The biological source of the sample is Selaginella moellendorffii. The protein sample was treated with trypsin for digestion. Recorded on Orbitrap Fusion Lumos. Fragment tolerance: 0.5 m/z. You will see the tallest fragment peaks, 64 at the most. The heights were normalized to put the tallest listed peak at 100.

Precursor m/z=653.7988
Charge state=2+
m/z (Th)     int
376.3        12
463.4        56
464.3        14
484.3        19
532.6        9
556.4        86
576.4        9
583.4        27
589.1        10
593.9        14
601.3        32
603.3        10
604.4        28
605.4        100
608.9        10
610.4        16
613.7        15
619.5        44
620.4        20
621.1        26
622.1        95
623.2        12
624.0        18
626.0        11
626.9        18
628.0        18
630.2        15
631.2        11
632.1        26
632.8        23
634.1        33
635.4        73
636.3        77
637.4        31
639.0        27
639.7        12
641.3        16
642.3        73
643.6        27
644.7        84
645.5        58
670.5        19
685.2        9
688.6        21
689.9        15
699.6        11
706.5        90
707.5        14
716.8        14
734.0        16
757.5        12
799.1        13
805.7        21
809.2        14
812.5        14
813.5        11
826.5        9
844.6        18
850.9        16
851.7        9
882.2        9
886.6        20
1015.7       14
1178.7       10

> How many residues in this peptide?
The peptide is 13 residues long.

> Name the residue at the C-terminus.
Arginine (R).

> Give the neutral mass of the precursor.
1305.583 Da, calculated as (m/z − 1.00728) × 2.

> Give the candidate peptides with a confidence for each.
EDQEVSGVSGSGR (very high)

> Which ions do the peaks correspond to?
376.3 y(4)
463.4 y(5)
464.3 y(5) 13C
484.3 b(4)-H2O
583.4 b(5)-H2O
601.3 b(5)
619.5 y(7)
620.4 y(7) 13C
644.7 p-H2O(2+)
688.6 b(6) or y(8)-H2O
706.5 y(8)
707.5 y(8) 13C
805.7 y(9)
826.5 b(8)-H2O
844.6 b(8)